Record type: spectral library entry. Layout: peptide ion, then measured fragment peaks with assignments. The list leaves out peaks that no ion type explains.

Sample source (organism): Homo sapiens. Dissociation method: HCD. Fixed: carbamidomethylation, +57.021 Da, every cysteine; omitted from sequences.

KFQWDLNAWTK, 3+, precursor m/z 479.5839
120.081 100 immonium F
129.103 42 y1-H2O+
130.086 16 y1-NH3+
147.113 25 y1+
159.092 72 immonium W
186.088 10 NA internal
228.135 9 LN internal
230.150 16 y2-H2O+
248.161 57 y2+
258.124 9 AW internal
276.135 26 FQ internal
276.171 15 b2+
299.171 8 LNA internal
302.114 16 WD internal
372.168 16 NAW internal
386.220 18 b3-H2O+
387.203 12 b3-NH3+
404.229 31 b3+
430.175 10 QWD internal
434.240 48 y3+
505.278 53 y4+
573.282 10 b4-NH3+
590.310 10 b4+
602.296 28 y5-NH3+
619.321 75 y5+
688.312 11 b5-NH3+
705.337 89 b5+
715.376 11 y6-NH3+
732.404 25 y6+
818.422 14 b6+
847.432 9 y7+
Est. probability: 0.99